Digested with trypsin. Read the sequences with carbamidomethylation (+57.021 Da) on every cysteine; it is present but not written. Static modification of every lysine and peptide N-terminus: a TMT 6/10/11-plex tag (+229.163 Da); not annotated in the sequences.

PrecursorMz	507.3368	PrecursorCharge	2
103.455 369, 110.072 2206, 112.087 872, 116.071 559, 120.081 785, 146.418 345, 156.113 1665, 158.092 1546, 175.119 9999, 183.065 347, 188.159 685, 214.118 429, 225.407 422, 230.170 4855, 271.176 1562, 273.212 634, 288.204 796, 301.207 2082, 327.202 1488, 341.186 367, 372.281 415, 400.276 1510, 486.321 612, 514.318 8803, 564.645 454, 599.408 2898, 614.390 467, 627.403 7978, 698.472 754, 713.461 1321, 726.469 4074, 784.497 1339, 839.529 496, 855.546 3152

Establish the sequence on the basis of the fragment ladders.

Precursor m/z = 507.3368, charge = 2+, neutral mass = 1012.659 Da.

y ladder (C-terminus first), start = water + proton (19.018):
y1 175.119: +156.101 = R
y2 288.204: +113.085 = L/I
y ion 713.461: +425.257 = residues not identified by this step
MH+ minus the last y ion: 300.21 = A with the terminal +229.16

From the N-terminus, the b series, with one proton (1.007) as its origin:
b1 301.207: +300.200 = A with the terminal +229.16
b2 400.276: +99.069 = V
b3 514.318: +114.042 = N
b4 627.403: +113.085 = L/I
b5 726.469: +99.066 = V
What is left from the last b ion to MH+ less water: 269.19 = possibly L/I + R (order not shown)

Matched to AVNLVLR, 1012.660 Da calc. These steps cannot tell L from I.

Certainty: very strong, 99%
Peak annotations: y1+ at 175.119; y2+ at 288.204; y6+ at 713.461; b1+ at 301.207; b2+ at 400.276; b3+ at 514.318; b4+ at 627.403; b5+ at 726.469; y1-NH3+ at 158.092; y2-NH3+ at 271.176; a1+ at 273.212; a2+ at 372.281; a3+ at 486.321; a4+ at 599.408; a5+ at 698.472; int(VN) at 214.118; int(VNL) at 327.202; imm(R-NH3) at 112.087; intact tag at 230.170